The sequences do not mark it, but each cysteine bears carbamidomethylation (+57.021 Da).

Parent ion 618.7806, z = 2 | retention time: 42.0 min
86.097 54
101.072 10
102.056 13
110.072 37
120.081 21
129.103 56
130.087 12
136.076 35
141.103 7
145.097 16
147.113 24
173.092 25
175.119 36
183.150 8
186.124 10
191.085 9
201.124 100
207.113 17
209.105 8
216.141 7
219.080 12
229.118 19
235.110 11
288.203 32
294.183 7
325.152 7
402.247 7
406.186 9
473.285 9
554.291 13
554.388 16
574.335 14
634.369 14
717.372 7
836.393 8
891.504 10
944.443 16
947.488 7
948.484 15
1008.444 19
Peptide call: DLGDDM(+15.99)TANLR
How sure: near certain
Other contenders: n/a
Elemental formula: C48H81N15O21S
Theoretical neutral mass: 1235.5452 Da
Precursor mass error: +1.2 ppm
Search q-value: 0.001
Protein match: Adhesin domain-containing protein (Esi_0024_0144, D8LJ91)
Organism: Ectocarpus siliculosus
Measured neutral mass: 1235.547 Da
Peptide ends: one end was not made by the enzyme
Peak annotations:
imm. L/I 86.10
y_1 175.12
a_2 201.12
b_2 229.12
y_2 288.20
y_3 402.25
y_4 473.29
y_5 574.34
y_7 836.39
y_9-CH4SO 944.44
y_9 1008.44

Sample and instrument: Biological source: Ectocarpus siliculosus. Histones acid-extracted from isolated nuclei, TCA-precipitated, separated on 14% SDS-PAGE; bands excised and digested with trypsin/LysC (or chymotrypsin, ArgC, elastase); nanoLC-MS/MS on Q Exactive HF-X or TripleTOF 6600, Mascot search. Experimental condition: strain: Ec32; material: histones from isolated nuclei; extract: acid-extracted histones, SDS-PAGE gel band, protease digest. Protease: trypsin. MS instrument: Q Exactive HF-X | fragmentation: HCD.